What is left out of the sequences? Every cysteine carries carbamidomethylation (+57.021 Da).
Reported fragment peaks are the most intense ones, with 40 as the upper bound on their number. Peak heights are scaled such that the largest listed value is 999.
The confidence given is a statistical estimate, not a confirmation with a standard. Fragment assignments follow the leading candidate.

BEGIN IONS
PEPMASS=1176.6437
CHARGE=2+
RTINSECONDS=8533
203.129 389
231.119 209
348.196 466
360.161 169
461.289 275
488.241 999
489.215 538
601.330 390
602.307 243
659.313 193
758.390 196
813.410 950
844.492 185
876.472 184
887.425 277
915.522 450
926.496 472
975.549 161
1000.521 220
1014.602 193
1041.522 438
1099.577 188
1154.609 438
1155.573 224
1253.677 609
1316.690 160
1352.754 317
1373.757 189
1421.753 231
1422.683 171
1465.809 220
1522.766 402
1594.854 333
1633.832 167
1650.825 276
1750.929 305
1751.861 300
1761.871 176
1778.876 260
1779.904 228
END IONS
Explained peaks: b_2 (231.119); b_3 (360.161); y_4 (488.241); b_4 (489.215); y_5 (601.330); b_6 (659.313); b_7 (758.390); y_7 (813.410); b_8 (887.425); y_8 (926.496); b_9 (1000.521); y_9 (1041.522); b_10 (1099.577); y_10 (1154.609); y_11 (1253.677); y_12 (1352.754); y_13 (1465.809); y_14 (1594.854); y_16 (1750.929)
Call: MVEEIGVELVVLDLPDLPEDK - very likely
Mods: none; Calculated mass: 2351.2182 Da; Share of listed intensity explained: 58%; Cleavages seen: 15 of 20; Protein: Hypoxia up-regulated protein 1 (HYOU1, Q9Y4L1); Protein positions: 695-715; Species: Homo sapiens; Neutral mass: 2351.273 Da; Order not shown by the fragments: M1-V2, P15-D16, P18-K21

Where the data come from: Sample source (organism): Homo sapiens. Sample conditions: strain: HK-2; material: cells; treatment: sodium oxalate. Enzymatic digestion was performed using trypsin. Mass spectrometer: Q Exactive. Fragmentation method: HCD.